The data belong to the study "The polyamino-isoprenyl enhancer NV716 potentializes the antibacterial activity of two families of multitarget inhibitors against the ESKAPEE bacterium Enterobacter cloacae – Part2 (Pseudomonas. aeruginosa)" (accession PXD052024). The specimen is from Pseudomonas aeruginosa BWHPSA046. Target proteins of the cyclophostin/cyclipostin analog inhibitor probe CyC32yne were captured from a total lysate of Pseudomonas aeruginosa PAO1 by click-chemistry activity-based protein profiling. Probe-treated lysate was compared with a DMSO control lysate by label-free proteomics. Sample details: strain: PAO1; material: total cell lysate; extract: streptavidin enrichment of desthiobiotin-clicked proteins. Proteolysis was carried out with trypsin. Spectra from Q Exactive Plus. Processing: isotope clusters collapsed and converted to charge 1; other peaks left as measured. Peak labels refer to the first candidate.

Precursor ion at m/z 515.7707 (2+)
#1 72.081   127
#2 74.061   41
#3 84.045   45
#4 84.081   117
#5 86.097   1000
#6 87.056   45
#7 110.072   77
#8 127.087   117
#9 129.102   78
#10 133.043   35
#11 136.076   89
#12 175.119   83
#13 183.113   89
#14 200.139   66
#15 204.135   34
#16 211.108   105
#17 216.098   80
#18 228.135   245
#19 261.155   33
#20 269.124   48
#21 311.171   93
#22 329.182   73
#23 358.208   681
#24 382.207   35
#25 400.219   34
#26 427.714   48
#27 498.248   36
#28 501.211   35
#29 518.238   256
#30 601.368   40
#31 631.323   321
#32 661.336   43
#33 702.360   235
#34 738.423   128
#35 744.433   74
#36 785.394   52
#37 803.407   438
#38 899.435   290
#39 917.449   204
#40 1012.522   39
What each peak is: 204.135 is y2 +GK; 261.155 is y3 +G; 358.208 is y4 +P; 518.238 is y5 +C(+57.02); 631.323 is y6 +L; 702.360 is y7 +A; 803.407 is y8 +T; 917.449 is y9 +N; 228.135 is b2 +IN; 329.182 is b3 +T; 400.219 is b4 +A; 129.102 is y1-H2O; 501.211 is y5-NH3; 785.394 is y8-H2O; 899.435 is y9-H2O; 211.108 is b2-NH3; 311.171 is b3-H2O; 382.207 is b4-H2O; 200.139 is a2; 216.098 is int(NT); 74.061 is immonium T; 84.081 is immonium K-NH3; 86.097 is immonium L/I; 87.056 is immonium N; 133.043 is immonium C(cam)
Call: INTALC(+57.02)PGGK
ID confidence: very strong, 99%
Alternative assignments: -
Elemental formula: C43H75N13O14S
Calculated monoisotopic mass: 1029.5277 Da
Share of listed intensity explained: 81%
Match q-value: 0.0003
Neutral mass: 1029.527 Da